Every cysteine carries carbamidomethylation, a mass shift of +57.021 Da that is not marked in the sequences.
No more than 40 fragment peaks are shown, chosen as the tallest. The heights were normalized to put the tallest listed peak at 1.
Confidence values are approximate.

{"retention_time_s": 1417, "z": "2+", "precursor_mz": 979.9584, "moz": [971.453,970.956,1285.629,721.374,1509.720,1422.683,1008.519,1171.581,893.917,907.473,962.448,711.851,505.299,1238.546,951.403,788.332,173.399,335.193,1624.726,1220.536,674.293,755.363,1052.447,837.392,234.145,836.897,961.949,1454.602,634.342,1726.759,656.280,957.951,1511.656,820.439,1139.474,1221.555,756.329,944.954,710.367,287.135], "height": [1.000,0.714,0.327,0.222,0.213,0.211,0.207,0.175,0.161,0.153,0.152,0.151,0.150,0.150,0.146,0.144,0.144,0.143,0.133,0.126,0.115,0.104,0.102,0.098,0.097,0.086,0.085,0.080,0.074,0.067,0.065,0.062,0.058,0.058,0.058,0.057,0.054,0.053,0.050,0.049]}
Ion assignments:
  234.145 y2
  335.193 y3
  505.299 y5
  634.342 y6
  721.374 y7
  820.439 y8
  907.473 y9
  1008.519 y10
  1171.581 y11
  1285.629 y12
  1422.683 y13
  711.851 y13^2
  1509.720 y14
  755.363 y14^2
  836.897 y15^2
  893.917 y16^2
  287.135 b3
  674.293 b6
  788.332 b7
  951.403 b8
  1052.447 b9
  1139.474 b10
  1238.546 b11
  1511.656 b14
  756.329 b14^2
  1624.726 b15
  656.280 b6-H2O
  1220.536 b11-H2O
  970.956 precursor-H2O^2
  971.453 precursor-NH3^2
  837.392 y15^2 iso1
Proposed sequence: ATNYSHNYTSVSEGLTSK
Confidence: near certain, 99%
Mods: none
Chemical formula: C83H127N23O32
Theoretical neutral mass: 1957.9017 Da
Explained intensity: 88%
Cleavages seen: 15 of 17
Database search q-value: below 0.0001
Source protein: Leucine-specific-binding protein (livK, A0A0D8FQH3)
Species: Ferrimicrobium acidiphilum
Measured neutral mass: 1957.902 Da

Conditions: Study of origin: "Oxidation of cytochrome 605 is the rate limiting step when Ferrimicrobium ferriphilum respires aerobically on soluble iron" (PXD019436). The sample was taken from Ferrimicrobium acidiphilum DSM 19497. Experimental condition: run type: fraction series; strain: DSM 19497; material: cells; fraction: basic reverse phase fraction 07. Protein cleavage by trypsin. Mass spectrometer: Orbitrap Fusion. Fragmentation method: HCD.